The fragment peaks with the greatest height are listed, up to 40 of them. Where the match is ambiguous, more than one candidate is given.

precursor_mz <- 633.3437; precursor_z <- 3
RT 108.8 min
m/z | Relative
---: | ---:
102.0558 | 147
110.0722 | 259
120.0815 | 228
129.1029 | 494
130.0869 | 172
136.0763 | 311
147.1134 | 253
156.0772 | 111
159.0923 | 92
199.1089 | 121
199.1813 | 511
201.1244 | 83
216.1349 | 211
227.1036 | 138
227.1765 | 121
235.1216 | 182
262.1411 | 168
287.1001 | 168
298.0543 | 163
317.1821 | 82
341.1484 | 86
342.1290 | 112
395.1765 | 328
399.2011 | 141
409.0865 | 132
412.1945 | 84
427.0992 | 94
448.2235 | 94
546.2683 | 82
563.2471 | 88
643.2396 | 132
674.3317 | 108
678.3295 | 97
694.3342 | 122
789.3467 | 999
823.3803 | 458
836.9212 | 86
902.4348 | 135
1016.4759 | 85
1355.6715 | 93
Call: LLSKTPELNLDQFHDK
Conf.: high
Precursor error: +7.8 ppm
Organism: Homo sapiens
Neutral mass: 1897.009 Da
Annotation: y6 789.35; a2 199.18; y1-H2O 129.10; y6++ 395.18; H immonium 110.07; y1 147.11; F immonium 120.08; internal SK 216.13; y1-NH3 130.09; y2 262.14; E immonium 102.06; y3 399.20; internal PE 227.10; y7 902.43; b2 227.18; internal TP 199.11; y5 674.33; y11++ 678.33; y11 1355.67; y8 1016.48; internal LS 201.12; y4 546.27; internal SKT 317.18

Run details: Sample source (organism): Homo sapiens. Proteolysis was carried out with trypsin. Note that fragmentation was by HCD.